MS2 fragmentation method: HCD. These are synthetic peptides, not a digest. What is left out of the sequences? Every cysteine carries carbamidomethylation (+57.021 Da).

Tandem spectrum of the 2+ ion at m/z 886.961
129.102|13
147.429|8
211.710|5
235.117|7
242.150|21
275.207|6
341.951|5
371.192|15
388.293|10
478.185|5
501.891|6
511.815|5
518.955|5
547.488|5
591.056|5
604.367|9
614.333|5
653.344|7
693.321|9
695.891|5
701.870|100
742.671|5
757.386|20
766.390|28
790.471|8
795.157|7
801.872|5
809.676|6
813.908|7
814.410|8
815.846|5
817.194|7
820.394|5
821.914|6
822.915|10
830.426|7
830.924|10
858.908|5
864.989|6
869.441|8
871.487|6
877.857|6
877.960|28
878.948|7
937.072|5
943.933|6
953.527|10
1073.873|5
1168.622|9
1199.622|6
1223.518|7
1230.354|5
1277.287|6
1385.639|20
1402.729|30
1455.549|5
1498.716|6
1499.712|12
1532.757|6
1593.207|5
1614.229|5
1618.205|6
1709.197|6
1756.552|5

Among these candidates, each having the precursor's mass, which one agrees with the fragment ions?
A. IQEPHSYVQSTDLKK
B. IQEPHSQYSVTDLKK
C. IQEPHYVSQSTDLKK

Selected: B, IQEPHSQYSVTDLKK.

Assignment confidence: near certain, 99%
What each peak is:
  129.102 y1-H2O
  235.117 int PH
  242.150 b2
  275.207 y2
  371.192 b3
  388.293 y3
  604.367 y5
  653.344 y11++
  693.321 b12++
  701.870 y12++
  757.386 y13-H2O++
  766.390 y13++
  790.471 y7
  813.908 b14++
  814.410 b14++ 13C
  820.394 b7
  821.914 y14-NH3++
  830.426 y14++
  830.924 y14++ 13C
  877.960 p-H2O++
  953.527 y8
  1168.622 y10
  1385.639 b12
  1402.729 y12
  1498.716 b13